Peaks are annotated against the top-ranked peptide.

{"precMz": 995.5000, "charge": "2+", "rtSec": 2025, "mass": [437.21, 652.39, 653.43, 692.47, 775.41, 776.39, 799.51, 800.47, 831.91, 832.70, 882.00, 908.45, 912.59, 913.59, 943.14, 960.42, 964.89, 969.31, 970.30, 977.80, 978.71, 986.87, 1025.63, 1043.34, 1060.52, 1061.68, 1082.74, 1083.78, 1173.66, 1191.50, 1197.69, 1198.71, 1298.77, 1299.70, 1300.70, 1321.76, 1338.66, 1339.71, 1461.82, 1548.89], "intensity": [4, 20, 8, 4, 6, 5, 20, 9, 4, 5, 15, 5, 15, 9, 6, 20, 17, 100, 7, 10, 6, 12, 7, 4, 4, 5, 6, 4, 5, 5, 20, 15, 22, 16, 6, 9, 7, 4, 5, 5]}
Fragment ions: 437.21 is y3+ +VYR; 652.39 is y5+ +SQ; 799.51 is y6+ +F; 912.59 is y7+ +L; 1025.63 is y8+ +L; 1082.74 is y9+ +G; 1197.69 is y10+ +N(deam); 1298.77 is y11+ +T; 1461.82 is y12+ +Y; 1548.89 is y13+ +S; 831.91 is y14++ +N; 692.47 is b6+; 908.45 is b8+ +TN(deam); 1338.66 is b12+; 775.41 is b7-H2O+; 1060.52 is b10-H2O+; 1061.68 is b10-NH3+; 1173.66 is b11-H2O+; 1321.76 is b12-NH3+; 986.87 is p-H2O++; 653.43 is y5+ 13C; 800.47 is y6+ 13C; 913.59 is y7+ 13C; 1083.78 is y9+ 13C; 1198.71 is y10+ 13C; 1299.70 is y11+ 13C; 1339.71 is b12+ 13C
Top hit: EVVNSYTN(deam)GLLFSQVYR [98%]
Formula: C90H136N22O29
Calculated mass: 1988.9844 Da
Precursor error: +0.5 ppm
Backbone bonds with an ion: 11 of 16
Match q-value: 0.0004
Precursor neutral mass: 1988.985 Da

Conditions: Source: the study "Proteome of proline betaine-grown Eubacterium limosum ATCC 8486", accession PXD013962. This sample is of Eubacterium limosum origin. The study asks which enzymes let the human gut acetogen Eubacterium limosum demethylate proline betaine to N-methyl proline. Cells grown on defined medium with proline betaine were profiled by proteomics, and the proteomes were compared with lactate-grown cells to find the proline betaine:tetrahydrofolate methyltransferase system. Anaerobic cultures harvested at OD600 0.45; cryogrinding, RIPA and urea/thiourea lysis, TCA precipitation, trypsin digestion; 2D LC (high-pH C18, 8 fractions, then low-pH C18) on Orbitrap Fusion with CID/ETD ion-trap MS2. Experimental condition: strain: ATCC 8486; material: cells; medium: defined medium with 50 mM proline betaine; treatment: growth substrate proline betaine. Proteins were subjected to digestion with trypsin. MS/MS acquired on Orbitrap Fusion. Fragment tolerance: 0.5 m/z.